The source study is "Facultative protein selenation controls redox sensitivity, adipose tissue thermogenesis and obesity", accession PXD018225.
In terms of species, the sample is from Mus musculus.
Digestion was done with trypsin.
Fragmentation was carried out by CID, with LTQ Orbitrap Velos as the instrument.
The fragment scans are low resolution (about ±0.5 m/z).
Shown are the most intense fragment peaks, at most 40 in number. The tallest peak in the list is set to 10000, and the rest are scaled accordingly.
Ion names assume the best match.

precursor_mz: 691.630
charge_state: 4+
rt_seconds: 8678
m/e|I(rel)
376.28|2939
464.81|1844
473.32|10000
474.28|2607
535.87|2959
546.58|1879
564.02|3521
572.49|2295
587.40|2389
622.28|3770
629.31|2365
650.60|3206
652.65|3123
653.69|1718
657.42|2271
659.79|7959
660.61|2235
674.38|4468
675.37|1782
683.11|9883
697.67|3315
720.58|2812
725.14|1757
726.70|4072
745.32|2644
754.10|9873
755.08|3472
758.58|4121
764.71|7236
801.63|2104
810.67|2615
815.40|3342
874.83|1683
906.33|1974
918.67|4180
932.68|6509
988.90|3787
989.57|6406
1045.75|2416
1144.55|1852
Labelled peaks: y(1) = 376.28; y(2) = 473.32; y(3) = 587.40; y(4) = 674.38; y(12) 2+ = 754.10; y(13) 2+ = 810.67; y(14) 2+ = 874.83; y(15) 2+ = 918.67; b(3) = 572.49; b(5) = 815.40; b(6) 2+ = 464.81; b(8) = 1144.55; b(9) 2+ = 629.31; b(15) 2+ = 932.68; b(16) 2+ = 988.90; b(17) 2+ = 1045.75; y(4)-NH3 = 657.42; y(13)-H2O 2+ = 801.63; y(2) 13C = 474.28; y(4) 13C = 675.37
Top hit: (tmt)-QTLDQLSEIGQDVGQLLSNPK(tmt) with a sodium ion in place of a proton (+21.982 Da) (unlocalised)
Certainty: 0.90
Protein: Utrophin (Utrn, E9Q6R7)